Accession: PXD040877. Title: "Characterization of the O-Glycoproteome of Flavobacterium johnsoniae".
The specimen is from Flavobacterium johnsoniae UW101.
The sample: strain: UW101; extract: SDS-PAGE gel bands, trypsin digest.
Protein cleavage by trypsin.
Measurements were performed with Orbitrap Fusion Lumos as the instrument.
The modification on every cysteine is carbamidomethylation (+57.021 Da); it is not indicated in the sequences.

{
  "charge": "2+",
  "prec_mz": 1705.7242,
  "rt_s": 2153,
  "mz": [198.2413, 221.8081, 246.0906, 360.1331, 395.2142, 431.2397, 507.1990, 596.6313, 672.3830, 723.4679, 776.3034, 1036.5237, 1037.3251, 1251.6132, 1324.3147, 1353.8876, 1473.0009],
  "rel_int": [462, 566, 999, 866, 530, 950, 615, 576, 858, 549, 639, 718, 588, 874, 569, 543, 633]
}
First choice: NMNFTNANNSSTVMSDAEDDNTNSYGALHFK with an M+1 precursor (0.60)
Fragment assignments: {"246.09": "b2", "431.24": "y3", "1251.61": "y11", "360.13": "b3", "672.38": "y6", "1036.52": "y9", "776.30": "b7-NH3", "507.20": "b4"}